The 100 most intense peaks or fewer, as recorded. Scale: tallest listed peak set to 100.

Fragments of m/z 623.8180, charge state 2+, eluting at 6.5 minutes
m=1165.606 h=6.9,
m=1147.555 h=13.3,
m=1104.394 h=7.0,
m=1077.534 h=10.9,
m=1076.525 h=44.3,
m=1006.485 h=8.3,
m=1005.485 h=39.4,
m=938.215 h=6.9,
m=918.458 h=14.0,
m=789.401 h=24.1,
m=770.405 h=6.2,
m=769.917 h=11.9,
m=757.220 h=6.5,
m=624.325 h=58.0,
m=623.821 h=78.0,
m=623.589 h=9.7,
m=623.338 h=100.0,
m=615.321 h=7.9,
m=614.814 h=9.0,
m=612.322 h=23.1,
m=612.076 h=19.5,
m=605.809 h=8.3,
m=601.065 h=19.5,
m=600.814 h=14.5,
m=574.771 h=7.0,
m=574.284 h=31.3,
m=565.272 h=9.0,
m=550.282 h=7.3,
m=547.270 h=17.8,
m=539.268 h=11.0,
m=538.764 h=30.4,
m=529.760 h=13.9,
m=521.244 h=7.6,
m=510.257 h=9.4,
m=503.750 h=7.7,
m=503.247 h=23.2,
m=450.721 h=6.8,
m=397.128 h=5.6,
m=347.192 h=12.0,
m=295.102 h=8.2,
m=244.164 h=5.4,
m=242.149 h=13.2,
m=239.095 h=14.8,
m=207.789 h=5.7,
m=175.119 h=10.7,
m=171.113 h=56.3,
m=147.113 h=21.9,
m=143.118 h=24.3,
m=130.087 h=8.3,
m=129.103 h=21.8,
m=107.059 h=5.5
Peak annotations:
- y1, 147.113
- y3, 347.192
- y5, 547.270
- y6, 789.401
- y7, 918.458
- y8, 1005.485
- y8++, 503.247
- y9, 1076.525
- y9++, 538.764
- y10, 1147.555
- y10++, 574.284
- b2, 171.113
- b3, 242.149
- b8++, 450.721
- y1-H2O, 129.103
- y1-NH3, 130.087
- y9-H2O++, 529.760
- y10-H2O++, 565.272
- a2, 143.118
- precursor-H2O++, 614.814
- precursor++, 623.821
- y8++ M+1, 503.750
- y9++ M+1, 539.268
- precursor-H2O++ M+1, 615.321
- precursor++ M+1, 624.325
- y8 M+1, 1006.485
- y9 M+1, 1077.534
Interpretation: VAASEK(+114.04)AEAEK
Chance of being right: 99%
Competing matches: none in contention
Modified residues: a diglycine remnant of ubiquitin on K6
Formula: C51H87N15O21
Calculated monoisotopic mass: 1245.6201 Da
Intensity explained: 65%
Precursor neutral mass: 1245.621 Da

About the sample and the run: Origin (species): Arabidopsis thaliana. Recorded for this sample: material: seedling; treatment: dexamethasone (DEX); dose: 10 uM; time: 6 h; medium: Murashige and Skoog medium; extract: ubiquitin remnant (K-ε-GG) peptide immunoprecipitation. The enzyme used for digestion was trypsin. The mass spectrometer used was Q Exactive Plus, with HCD as the fragmentation method.